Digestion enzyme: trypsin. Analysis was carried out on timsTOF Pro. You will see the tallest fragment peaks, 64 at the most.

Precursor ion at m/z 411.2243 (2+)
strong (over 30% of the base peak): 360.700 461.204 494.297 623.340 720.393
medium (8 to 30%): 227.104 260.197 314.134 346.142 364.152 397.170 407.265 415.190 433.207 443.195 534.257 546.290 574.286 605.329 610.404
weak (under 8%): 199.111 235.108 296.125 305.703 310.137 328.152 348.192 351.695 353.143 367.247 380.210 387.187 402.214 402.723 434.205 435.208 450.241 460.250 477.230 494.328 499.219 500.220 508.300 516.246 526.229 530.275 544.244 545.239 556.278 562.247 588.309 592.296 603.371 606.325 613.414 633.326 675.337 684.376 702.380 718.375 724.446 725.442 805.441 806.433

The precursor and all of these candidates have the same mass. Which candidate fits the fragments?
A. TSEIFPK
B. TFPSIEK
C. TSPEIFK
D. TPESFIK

D, peptide TPESFIK.

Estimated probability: 99%
Peak annotations:
199.111	b2
227.104	internal PE
235.108	internal SF
260.197	y2
296.125	internal PES-H2O
310.137	b3-H2O
314.134	internal PES
328.152	b3
346.142	internal ESF-H2O
348.192	internal SFI
351.695	y6-H2O^2
360.700	y6^2
364.152	internal ESF
397.170	b4-H2O
402.214	parent-H2O^2
407.265	y3
461.204	internal PESF
494.297	y4
534.257	a5
544.244	b5-H2O
562.247	b5
574.286	internal PESFI
605.329	y5-H2O
623.340	y5
675.337	b6
702.380	y6-H2O
720.393	y6